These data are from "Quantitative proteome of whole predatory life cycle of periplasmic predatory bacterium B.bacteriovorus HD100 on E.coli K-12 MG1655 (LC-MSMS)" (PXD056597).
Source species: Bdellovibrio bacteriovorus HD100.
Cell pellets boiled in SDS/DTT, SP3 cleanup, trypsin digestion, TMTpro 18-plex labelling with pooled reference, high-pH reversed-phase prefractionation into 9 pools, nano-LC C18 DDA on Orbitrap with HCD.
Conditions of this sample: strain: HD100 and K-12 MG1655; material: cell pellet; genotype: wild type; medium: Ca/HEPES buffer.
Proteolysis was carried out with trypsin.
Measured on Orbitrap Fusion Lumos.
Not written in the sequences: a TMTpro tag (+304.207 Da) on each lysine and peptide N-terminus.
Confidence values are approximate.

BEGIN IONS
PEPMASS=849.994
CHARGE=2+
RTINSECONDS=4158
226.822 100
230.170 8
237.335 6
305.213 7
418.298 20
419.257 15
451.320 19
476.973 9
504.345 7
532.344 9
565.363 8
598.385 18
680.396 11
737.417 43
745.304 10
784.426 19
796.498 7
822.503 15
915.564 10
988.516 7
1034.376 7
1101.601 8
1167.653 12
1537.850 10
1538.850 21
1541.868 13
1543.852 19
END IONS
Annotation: 451.320 = y1+, 598.385 = y2+, 915.564 = y5+, 1167.653 = y7+, 419.257 = b1+, 532.344 = b2+, 784.426 = b4+, 988.516 = b6+, 1101.601 = b7+, 504.345 = a2+, 305.213 = tag ion
Top hit: NIHDGFIFK (99%)
Protein: Phospholipase D family protein (Bd1516, Q6MMV7); Position in protein: 475-483; Taxon: Bdellovibrio bacteriovorus; Order not shown by the fragments: H3-D4, G5-F6